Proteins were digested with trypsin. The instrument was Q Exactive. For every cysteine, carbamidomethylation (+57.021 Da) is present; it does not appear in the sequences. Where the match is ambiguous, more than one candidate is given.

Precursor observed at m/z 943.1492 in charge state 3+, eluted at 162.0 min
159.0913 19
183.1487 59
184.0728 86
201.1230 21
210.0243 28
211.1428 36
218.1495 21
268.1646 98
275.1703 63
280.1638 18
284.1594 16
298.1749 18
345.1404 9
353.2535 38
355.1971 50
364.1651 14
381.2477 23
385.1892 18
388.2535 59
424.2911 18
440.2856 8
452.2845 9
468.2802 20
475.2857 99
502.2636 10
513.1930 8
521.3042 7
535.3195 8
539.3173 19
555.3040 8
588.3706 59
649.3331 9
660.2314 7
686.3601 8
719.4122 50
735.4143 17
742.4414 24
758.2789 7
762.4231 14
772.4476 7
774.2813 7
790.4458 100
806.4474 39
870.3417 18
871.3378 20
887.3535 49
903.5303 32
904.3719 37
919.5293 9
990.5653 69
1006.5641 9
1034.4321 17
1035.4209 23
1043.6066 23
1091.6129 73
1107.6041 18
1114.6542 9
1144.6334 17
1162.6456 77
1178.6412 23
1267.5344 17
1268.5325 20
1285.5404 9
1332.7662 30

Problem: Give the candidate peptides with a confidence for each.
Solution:
* ANTENM[Oxidation]NIFFSPLGIATSLAMLSLGAK 99%

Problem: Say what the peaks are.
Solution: 183.1487 is PL-CO internal, 201.1230 is y2-NH3, 211.1428 is PL internal, 218.1495 is y2, 268.1646 is PLG internal, 275.1703 is y3, 280.1638 is SPL-H2O internal, 298.1749 is SPL internal, 345.1404 is NTE internal, 355.1971 is SPLG internal, 381.2477 is PLGI internal, 388.2535 is y4, 452.2845 is PLGIA internal, 475.2857 is y5, 513.1930 is b5-NH3, 588.3706 is y6, 660.2314 is b6-NH3, 719.4122 is y7, 790.4458 is y8, 887.3535 is b8-NH3, 903.5303 is y9, 904.3719 is b8, 990.5653 is y10, 1034.4321 is b9-NH3, 1091.6129 is y11, 1144.6334 is y12-H2O, 1162.6456 is y12, 1267.5344 is b11-H2O, 1268.5325 is b11-NH3, 1285.5404 is b11, 1332.7662 is y14

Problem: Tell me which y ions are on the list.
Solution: y2, y3, y4, y5, y6, y7, y8, y9, y10, y11, y12 and y14.